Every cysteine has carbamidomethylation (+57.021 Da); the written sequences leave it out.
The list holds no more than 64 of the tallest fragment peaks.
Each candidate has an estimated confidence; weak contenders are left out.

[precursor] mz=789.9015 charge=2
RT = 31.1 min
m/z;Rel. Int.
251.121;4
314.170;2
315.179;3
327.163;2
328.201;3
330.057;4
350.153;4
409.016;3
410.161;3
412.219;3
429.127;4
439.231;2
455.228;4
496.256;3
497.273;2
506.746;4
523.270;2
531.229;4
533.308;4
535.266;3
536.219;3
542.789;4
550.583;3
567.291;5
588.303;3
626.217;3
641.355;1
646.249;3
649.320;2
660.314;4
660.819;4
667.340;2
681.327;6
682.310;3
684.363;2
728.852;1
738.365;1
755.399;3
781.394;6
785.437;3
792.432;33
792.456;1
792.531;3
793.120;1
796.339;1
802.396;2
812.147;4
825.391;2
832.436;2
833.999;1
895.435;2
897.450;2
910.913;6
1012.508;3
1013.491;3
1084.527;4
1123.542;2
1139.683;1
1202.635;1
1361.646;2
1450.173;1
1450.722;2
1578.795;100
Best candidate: KAQENLAAADAFMAK [very likely]
PTMs: none
Elemental formula: C68H111N19O22S
Theoretical neutral mass: 1577.7872 Da
Mass error: +0.8 ppm
Share of listed intensity explained: 48%
Backbone bonds with an ion: 8 of 14
Taxon: Caulobacter vibrioides
Precursor neutral mass: 1577.788 Da
Fragment matches: {"y4": 496.256, "y5 +A": 567.291, "y6 +D": 682.310, "y9 +AAA": 895.435, "y14": 1450.722, "b3 +KAQ": 328.201, "b6 +ENL": 684.363, "b7 +A": 755.399, "b10 +AAD": 1012.508, "b13 +AFM": 1361.646, "b13^2": 681.327, "b4-H2O": 439.231, "b6-NH3": 667.340, "b7-NH3": 738.365, "p-NH3^2": 781.394, "p": 1578.795}

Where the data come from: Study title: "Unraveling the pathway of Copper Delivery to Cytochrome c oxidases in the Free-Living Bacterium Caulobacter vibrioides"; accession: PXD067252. Source organism: Caulobacter vibrioides NA1000. Recorded for this sample: strain: NA1000; material: whole cells. The peptides result from digestion with trypsin. The spectra were recorded on timsTOF Pro.